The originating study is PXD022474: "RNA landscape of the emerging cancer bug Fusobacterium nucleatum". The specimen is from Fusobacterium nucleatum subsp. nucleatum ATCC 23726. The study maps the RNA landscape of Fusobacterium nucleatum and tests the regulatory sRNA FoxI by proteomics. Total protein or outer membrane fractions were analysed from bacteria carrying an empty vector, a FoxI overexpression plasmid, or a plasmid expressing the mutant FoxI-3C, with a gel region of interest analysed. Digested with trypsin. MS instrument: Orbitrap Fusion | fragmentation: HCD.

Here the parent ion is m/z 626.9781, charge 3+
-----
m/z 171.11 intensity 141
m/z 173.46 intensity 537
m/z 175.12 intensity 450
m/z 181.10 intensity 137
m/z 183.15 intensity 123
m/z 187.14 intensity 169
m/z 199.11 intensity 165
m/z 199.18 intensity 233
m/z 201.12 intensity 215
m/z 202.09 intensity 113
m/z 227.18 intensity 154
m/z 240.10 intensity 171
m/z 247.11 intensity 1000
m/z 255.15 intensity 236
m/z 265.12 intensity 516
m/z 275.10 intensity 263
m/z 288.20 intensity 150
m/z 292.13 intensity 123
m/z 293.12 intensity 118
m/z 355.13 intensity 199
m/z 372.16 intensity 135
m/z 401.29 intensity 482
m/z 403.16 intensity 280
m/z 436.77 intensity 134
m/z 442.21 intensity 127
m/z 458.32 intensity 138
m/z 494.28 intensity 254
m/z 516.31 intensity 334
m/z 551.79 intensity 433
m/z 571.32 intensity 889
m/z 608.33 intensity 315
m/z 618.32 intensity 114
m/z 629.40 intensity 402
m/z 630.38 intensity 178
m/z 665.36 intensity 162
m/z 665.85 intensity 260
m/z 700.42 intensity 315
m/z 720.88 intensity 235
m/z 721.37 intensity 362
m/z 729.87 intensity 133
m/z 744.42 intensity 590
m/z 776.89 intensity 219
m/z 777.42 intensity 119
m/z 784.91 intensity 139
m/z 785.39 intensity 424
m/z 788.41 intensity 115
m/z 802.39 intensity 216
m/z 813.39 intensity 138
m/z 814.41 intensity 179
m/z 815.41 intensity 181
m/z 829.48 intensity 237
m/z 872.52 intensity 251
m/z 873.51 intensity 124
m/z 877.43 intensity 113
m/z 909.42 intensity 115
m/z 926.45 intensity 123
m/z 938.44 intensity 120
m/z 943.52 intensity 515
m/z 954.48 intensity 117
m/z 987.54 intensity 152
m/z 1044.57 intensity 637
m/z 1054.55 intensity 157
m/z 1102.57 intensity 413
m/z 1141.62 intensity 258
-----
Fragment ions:
ion	m/z
y6	744.42
a2	265.12
y3	401.29
y1	175.12
y9^2	551.79
y13-NH3^2	785.39
y9	1102.57
y5	629.40
y12-NH3^2	721.37
y4	516.31
y10^2	608.33
b3-H2O	403.16
b2-H2O	275.10
y11^2	665.85
y8^2	494.28
y7	872.52
y12-H2O^2	720.88
int II-CO	199.18
int II	227.18
y8	987.54
y2	288.20
y13-H2O^2	784.91
y12^2	729.87
b2	293.12
Sequences that fit:
* EYQQDLN[Deamidated]DKDLDIIR [very likely, 90%]
PTMs: deamidation on N7 | Error: +6.3 ppm | Matched intensity: 44% | Cleavages seen: 13 of 14 | Source protein: YARHG domain-containing protein (HMPREF0397_1238, D5RDF3) | Residues: 326-340 | Neutral mass: 1877.912 Da | Residues the ladder does not order: E1-Y2